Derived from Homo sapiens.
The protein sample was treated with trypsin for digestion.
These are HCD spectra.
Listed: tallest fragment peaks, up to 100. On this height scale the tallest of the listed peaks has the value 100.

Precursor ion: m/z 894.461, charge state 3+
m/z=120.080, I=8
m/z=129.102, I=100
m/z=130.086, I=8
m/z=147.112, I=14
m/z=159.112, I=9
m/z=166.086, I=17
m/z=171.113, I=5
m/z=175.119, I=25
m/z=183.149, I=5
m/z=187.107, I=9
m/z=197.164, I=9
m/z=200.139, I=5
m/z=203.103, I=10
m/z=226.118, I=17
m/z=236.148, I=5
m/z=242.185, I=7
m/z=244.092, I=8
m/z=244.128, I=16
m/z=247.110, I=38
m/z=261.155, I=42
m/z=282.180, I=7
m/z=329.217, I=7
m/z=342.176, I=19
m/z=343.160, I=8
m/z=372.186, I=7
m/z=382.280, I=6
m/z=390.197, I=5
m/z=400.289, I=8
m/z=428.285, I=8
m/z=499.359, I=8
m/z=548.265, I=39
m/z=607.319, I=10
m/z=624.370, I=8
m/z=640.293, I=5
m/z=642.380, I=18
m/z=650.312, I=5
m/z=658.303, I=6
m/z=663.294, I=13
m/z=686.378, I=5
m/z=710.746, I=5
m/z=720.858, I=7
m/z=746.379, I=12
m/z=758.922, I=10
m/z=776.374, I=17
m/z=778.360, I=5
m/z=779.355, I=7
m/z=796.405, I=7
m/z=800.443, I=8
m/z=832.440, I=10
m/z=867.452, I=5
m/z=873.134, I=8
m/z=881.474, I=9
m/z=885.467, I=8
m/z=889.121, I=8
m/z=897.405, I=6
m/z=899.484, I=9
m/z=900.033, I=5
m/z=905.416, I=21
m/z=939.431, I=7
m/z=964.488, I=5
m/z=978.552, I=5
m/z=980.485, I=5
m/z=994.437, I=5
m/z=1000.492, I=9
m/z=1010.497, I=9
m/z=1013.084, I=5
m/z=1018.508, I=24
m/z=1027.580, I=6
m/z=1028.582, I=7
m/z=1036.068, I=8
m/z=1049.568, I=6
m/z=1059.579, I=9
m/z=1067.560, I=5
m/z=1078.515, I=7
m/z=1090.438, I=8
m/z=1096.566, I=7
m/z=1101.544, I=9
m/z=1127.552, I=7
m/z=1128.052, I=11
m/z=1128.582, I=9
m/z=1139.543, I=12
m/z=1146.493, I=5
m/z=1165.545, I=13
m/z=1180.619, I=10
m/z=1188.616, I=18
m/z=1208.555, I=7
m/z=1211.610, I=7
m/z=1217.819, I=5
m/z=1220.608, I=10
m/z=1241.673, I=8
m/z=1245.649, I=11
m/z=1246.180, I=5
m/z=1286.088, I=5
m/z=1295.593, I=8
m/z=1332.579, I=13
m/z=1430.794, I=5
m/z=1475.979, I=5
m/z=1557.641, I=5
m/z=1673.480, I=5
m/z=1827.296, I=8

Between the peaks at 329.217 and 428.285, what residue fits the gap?
A residue mass of 99.068, that of valine (V), matches the observed gap of 99.068.

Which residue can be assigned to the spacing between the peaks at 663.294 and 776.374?
Measured gap 113.080 versus residue mass 113.084: a match to leucine or isoleucine (L/I).

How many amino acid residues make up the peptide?
It contains 23 residues.

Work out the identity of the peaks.
147.112 -> y1; 261.155 -> y2; 390.197 -> y3; 548.265 -> y5; 663.294 -> y6; 776.374 -> y7; 905.416 -> y8; 1018.508 -> y9; 1165.545 -> y10; 720.858 -> y12 2+; 778.360 -> y13 2+; 1127.552 -> y19 2+; 1220.608 -> y21 2+; 242.185 -> b2; 329.217 -> b3; 428.285 -> b4; 642.380 -> b6; 899.484 -> b8; 1027.580 -> b9; 1241.673 -> b11; 758.922 -> b13 2+; 832.440 -> b14 2+; 1067.560 -> b18 2+; 129.102 -> y1-H2O; 130.086 -> y1-NH3; 244.128 -> y2-NH3; 372.186 -> y3-H2O; 1000.492 -> y9-H2O; 1101.544 -> y10-CH4SO; 1295.593 -> y11-NH3; 1211.610 -> y21-H2O 2+; 624.370 -> b6-H2O; 881.474 -> b8-H2O; 400.289 -> a4; 873.134 -> parent-CH4SO 3+; 343.160 -> VDQ internal; 120.080 -> imm F; 1028.582 -> b9 13C; 1128.052 -> y19 2+ 13C

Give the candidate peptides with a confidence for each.
1. KLSVVDQEKVDKFM[+15.9949]IELDGTENK, 0.99

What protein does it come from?
Beta-enolase (ENO3, P13929), residues 81 to 103.

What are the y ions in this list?
y1, y2, y3, y5, y6, y7, y8, y9, y10, y12, y13, y19 and y21.

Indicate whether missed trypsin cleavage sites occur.
Yes, 3; the enzyme did not cut after K1, K9 and K12.

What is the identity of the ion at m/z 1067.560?
For m/z 1067.560, the assignment is b18 2+: the first 18 residues (KLSVVDQEKVDKFMIELD), charge 2+.